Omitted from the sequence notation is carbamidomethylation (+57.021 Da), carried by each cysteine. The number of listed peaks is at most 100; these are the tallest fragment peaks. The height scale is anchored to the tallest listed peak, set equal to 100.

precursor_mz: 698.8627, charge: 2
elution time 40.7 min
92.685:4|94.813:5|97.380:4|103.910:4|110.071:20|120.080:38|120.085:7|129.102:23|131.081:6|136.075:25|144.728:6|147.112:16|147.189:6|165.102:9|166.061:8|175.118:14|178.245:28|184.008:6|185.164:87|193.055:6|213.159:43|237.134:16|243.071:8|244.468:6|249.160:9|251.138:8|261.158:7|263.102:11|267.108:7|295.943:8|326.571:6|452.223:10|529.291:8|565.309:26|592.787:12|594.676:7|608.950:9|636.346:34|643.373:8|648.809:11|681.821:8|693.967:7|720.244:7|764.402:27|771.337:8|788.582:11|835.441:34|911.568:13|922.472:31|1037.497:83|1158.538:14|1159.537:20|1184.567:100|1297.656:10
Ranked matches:
- VIFN(+0.98)SAQALNYR | 99%
Mods: deamidation on N4 | Chemical formula: C63H97N17O19 | Monoisotopic mass: 1395.7147 Da | Share of listed intensity explained: 62% | Backbone bonds with an ion: 10 of 11 | Observed mass: 1395.711 Da | Order taken from the database: N10-Y11
Marked peaks:
1184.567 y10
185.164 a2
1037.497 y9
213.159 b2
120.080 immonium F
636.346 y5
835.441 y7
922.472 y8
764.402 y6
565.309 y4
136.075 immonium Y
175.118 y1
592.787 y10²⁺
263.102 int. FN(+0.98)
1297.656 y11
452.223 y3
261.158 int. IF

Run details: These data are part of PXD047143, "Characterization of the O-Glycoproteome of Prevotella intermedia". The specimen is from Prevotella intermedia ATCC 25611 = DSM 20706. Sample details: strain: ATCC 25611. The digesting enzyme was trypsin. Measured on Orbitrap Fusion Lumos.